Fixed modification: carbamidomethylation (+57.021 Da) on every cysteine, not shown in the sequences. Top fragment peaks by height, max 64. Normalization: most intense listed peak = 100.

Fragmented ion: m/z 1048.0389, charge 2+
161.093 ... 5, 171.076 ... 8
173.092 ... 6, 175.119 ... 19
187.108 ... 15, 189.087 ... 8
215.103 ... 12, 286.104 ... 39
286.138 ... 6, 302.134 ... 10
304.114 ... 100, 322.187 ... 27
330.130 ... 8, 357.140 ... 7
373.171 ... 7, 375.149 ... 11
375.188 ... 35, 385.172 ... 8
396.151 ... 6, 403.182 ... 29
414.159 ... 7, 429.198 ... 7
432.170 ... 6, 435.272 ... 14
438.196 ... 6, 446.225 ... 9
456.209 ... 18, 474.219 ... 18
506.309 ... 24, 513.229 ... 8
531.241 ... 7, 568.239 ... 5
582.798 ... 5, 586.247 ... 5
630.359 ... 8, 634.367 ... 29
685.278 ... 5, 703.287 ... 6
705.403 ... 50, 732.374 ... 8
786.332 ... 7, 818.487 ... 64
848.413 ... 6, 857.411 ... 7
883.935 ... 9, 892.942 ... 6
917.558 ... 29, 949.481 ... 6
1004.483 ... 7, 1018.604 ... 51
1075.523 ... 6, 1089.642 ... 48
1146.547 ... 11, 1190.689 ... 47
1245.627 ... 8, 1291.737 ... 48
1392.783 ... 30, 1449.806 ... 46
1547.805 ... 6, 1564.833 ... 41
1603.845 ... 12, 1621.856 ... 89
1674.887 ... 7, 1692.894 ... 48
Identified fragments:
175.119  y1
322.187  y2
435.272  y3
506.309  y4
634.367  y5
705.403  y6
818.487  y7
917.558  y8
1018.604  y9
1089.642  y10
1190.689  y11
1291.737  y12
1392.783  y13
1449.806  y14
1564.833  y15
1621.856  y16
1692.894  y17
189.087  b2
304.114  b3
403.182  b4
474.219  b5
531.241  b6
703.287  b8
1547.805  y15-NH3
1603.845  y16-H2O
1674.887  y17-H2O
171.076  b2-H2O
286.104  b3-H2O
385.172  b4-H2O
456.209  b5-H2O
513.229  b6-H2O
685.278  b8-H2O
786.332  b9-H2O
161.093  a2
375.188  a4
446.225  a5
173.092  internal-TA
187.108  internal-DV-CO
215.103  internal-DV
286.138  internal-DVA
302.134  internal-SDV
373.171  internal-SDVA
375.149  internal-DGTT
Interpretation: TSDVAGDGTTTATVLAQAIFR
Probability correct: 0.99
Elemental formula: C89H147N25O33; Calculated monoisotopic mass: 2094.0593 Da; Mass error: +1.9 ppm; Share of listed intensity explained: 88%; Protein: Chaperonin GroEL 2 (groEL2, Q1D2S1); Taxon: Myxococcus xanthus; Observed mass: 2094.063 Da

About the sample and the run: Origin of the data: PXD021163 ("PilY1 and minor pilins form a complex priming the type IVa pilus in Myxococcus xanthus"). Source species: Myxococcus xanthus DK 1622. The sample: strain: DK1622 derivative. Cleavage enzyme: trypsin. Spectrometer: Q Exactive.